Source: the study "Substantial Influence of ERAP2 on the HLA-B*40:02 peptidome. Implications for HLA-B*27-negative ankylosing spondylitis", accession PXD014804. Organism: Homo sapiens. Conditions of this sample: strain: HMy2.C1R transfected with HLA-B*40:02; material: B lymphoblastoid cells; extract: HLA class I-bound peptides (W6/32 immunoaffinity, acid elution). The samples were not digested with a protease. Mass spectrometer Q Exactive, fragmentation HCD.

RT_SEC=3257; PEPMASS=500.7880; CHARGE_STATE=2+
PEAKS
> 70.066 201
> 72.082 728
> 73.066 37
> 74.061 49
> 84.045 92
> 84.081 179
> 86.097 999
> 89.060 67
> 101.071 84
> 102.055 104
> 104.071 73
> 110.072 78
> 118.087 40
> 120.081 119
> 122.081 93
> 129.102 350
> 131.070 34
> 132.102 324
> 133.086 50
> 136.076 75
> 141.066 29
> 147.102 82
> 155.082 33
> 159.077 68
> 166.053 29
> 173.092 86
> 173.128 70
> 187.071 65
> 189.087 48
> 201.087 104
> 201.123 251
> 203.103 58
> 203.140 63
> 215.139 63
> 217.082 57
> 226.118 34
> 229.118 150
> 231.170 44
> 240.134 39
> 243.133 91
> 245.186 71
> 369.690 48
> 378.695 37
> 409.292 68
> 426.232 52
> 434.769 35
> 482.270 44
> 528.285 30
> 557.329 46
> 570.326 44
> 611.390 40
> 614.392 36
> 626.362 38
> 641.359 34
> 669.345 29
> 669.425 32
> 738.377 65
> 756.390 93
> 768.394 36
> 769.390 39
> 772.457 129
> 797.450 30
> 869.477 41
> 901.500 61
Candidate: VEKSPQSLL
Confidence: 99%
Modified residues: none | Calculated mass: 999.5601 Da | Precursor mass error: +1.4 ppm | Intensity explained: 59% | Bonds covered: 5 of 8 | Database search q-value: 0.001 | Taxon: Homo sapiens | Observed mass: 999.561 Da
Peaks accounted for: y1 = 132.10; y2 = 245.19; y5 = 557.33; y7 = 772.46; y8 = 901.50; b2 = 229.12; b7 = 756.39; b7^2 = 378.70; b8 = 869.48; b4-H2O = 426.23; b7-H2O = 738.38; b7-H2O^2 = 369.69; a2 = 201.12; internal PQ = 226.12; Imm-P = 70.07; Imm-V = 72.08; Imm-E-H2O = 84.05; Imm-K-NH3 = 84.08; Imm-L/I = 86.10; Imm-Q = 101.07; Imm-E = 102.06